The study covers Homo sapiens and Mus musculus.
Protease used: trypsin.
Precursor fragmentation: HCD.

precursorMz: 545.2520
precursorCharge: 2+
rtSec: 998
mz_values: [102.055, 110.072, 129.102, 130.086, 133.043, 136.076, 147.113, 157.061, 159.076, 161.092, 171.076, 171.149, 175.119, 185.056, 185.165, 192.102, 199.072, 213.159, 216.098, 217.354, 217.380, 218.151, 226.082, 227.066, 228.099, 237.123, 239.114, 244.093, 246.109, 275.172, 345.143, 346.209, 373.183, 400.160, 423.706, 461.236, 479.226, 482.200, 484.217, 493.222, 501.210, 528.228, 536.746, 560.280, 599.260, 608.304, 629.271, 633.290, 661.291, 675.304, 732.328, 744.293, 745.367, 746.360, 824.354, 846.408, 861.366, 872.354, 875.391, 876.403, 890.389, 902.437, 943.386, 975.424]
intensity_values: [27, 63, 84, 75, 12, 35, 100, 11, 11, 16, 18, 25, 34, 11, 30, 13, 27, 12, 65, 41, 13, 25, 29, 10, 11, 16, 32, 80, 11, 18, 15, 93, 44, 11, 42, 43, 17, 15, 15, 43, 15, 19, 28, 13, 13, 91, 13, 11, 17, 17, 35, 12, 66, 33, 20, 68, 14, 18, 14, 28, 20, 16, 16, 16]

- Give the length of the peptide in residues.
  10 amino acid residues.

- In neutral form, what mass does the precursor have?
  Mass (neutral) 1088.489 Da, computed as (m/z − 1.00728) × 2.

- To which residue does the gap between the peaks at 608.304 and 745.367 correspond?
  The gap amounts to 137.063; the matching residue is histidine (H) at residue mass 137.059.

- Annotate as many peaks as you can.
  147.113 y1; 218.151 y2; 275.172 y3; 346.209 y4; 461.236 y5; 608.304 y6; 745.367 y7; 373.183 y7++; 846.408 y8; 423.706 y8++; 244.093 b2; 345.143 b3; 482.200 b4; 629.271 b5; 744.293 b6; 872.354 b8; 943.386 b9; 129.102 y1-H2O; 130.086 y1-NH3; 479.226 y9-H2O++; 226.082 b2-H2O; 227.066 b2-NH3; 216.098 a2; 536.746 p-NH3++; 239.114 internal TH; 400.160 internal HFD; 501.210 internal THFD; 102.055 immonium E; 110.072 immonium H

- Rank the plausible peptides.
  NETHFDAGAK
Probability correct: 0.99
Alternative assignments: none in contention